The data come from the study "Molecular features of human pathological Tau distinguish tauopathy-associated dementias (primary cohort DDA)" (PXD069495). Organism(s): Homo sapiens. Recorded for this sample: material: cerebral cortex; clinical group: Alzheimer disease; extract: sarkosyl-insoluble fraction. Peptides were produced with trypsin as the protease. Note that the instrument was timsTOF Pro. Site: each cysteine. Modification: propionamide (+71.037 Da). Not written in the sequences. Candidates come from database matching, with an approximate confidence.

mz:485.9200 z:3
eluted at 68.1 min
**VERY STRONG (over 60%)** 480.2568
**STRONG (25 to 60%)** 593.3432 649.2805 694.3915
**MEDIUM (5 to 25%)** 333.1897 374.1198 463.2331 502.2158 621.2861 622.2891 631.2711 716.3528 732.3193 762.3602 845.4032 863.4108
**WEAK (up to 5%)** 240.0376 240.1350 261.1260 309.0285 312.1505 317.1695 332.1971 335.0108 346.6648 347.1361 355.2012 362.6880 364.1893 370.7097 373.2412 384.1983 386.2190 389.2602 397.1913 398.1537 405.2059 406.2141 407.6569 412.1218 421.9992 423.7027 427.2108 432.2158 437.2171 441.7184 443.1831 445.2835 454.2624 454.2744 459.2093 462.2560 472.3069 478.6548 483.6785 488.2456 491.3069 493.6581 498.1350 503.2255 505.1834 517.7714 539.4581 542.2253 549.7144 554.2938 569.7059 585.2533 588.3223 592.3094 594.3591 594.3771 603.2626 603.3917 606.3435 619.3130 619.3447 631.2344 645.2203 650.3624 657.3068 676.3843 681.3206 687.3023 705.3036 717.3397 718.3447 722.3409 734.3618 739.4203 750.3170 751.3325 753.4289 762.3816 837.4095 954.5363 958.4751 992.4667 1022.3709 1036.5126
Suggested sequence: DEEKFITIFGTR (prob. 99%)
Elemental formula: C66H102N16O21; Calculated monoisotopic mass: 1454.7405 Da; Backbone bonds with an ion: 8 of 11; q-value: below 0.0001; Species: Homo sapiens; Precursor neutral mass: 1454.738 Da; Specificity: one end was not made by the enzyme; Order not fixed by the main ion series: D1-E2, G10-R12
Marked peaks: y4 at 480.2568 | y5 at 593.3432 | y6 at 694.3915 | b5 at 649.2805 | y3 at 333.1897 | b7-H2O at 845.4032 | b6 at 762.3602 | b5-H2O at 631.2711 | b7 at 863.4108 | b4 at 502.2158 | y4-NH3 at 463.2331 | a5 at 621.2861 | b3 at 374.1198 | y10 2+ at 606.3435 | y6-H2O at 676.3843 | y8 at 954.5363 | b7 2+ at 432.2158 | b8-H2O at 958.4751 | b7-NH3 2+ at 423.7027